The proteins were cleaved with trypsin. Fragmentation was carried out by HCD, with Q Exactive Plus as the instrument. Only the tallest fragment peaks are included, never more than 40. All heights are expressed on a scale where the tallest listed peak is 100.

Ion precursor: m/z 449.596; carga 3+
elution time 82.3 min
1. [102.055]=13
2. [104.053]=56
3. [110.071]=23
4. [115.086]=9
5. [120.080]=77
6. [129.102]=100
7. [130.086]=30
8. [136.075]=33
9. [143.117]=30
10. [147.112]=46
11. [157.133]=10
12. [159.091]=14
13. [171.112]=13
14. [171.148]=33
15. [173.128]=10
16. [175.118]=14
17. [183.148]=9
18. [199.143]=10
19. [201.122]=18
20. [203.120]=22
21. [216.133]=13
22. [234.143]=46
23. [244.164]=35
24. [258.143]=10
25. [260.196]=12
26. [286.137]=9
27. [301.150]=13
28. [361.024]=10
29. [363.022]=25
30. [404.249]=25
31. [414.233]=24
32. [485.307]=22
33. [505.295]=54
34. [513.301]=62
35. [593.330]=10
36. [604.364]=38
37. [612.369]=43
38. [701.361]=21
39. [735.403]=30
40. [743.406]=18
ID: KGDLVVMVTGISK - 0.99
PTMs: none; Backbone bonds with an ion: 9 of 12; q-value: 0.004; Stretches of unproven order: K1-D3, G10-I11
Labelled peaks:
1. [102.055]=13 n/a
2. [104.053]=56 Imm-M
3. [110.071]=23 n/a
4. [115.086]=9 n/a
5. [120.080]=77 n/a
6. [129.102]=100 y1-H2O
7. [130.086]=30 y1-NH3
8. [136.075]=33 n/a
9. [143.117]=30 int GI-CO
10. [147.112]=46 y1
11. [157.133]=10 n/a
12. [159.091]=14 n/a
13. [171.112]=13 int GI
14. [171.148]=33 int VV-CO
15. [173.128]=10 int VT-CO
16. [175.118]=14 n/a
17. [183.148]=9 n/a
18. [199.143]=10 int VV
19. [201.122]=18 int VT
20. [203.120]=22 n/a
21. [216.133]=13 y2-H2O
22. [234.143]=46 y2
23. [244.164]=35 n/a
24. [258.143]=10 int VTG
25. [260.196]=12 n/a
26. [286.137]=9 int GDL
27. [301.150]=13 b3
28. [361.024]=10 n/a
29. [363.022]=25 n/a
30. [404.249]=25 y4
31. [414.233]=24 b4
32. [485.307]=22 a5
33. [505.295]=54 y5
34. [513.301]=62 b5
35. [593.330]=10 n/a
36. [604.364]=38 y6
37. [612.369]=43 b6
38. [701.361]=21 n/a
39. [735.403]=30 y7
40. [743.406]=18 b7